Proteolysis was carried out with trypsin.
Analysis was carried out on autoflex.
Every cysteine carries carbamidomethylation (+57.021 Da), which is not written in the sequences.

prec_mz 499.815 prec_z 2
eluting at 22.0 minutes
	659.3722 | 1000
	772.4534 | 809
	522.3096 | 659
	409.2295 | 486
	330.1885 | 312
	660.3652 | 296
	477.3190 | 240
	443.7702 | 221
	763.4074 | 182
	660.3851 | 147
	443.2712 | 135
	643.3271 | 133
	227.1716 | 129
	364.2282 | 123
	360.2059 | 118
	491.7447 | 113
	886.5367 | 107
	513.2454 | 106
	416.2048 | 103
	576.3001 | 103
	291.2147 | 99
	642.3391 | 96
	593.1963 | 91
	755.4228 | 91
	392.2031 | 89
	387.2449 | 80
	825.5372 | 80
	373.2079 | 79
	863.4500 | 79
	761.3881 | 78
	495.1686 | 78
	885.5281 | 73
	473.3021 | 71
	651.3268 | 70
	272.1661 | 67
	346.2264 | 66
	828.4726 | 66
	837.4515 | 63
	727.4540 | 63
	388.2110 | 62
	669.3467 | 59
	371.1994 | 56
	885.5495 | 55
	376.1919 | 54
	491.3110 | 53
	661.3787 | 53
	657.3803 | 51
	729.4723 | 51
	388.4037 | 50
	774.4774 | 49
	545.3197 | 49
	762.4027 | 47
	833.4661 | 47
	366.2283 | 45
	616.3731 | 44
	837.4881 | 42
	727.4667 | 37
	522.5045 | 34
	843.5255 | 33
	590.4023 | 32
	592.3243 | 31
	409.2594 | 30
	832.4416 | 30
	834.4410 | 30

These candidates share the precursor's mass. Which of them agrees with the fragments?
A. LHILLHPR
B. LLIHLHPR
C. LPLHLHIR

B. b and y ion matches: 8 for A, 12 for B and 2 for C.

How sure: firm, 99%
Fragment ions: 659.3722: y5, 772.4534: y6, 522.3096: y4, 409.2295: y3, 330.1885: y5++, 477.3190: b4, 443.2712: y7++, 227.1716: b2, 364.2282: b6++, 642.3391: y5-NH3, 755.4228: y6-NH3, 392.2031: y3-NH3, 885.5495: y7, 491.3110: p-NH3++, 727.4667: b6, 590.4023: b5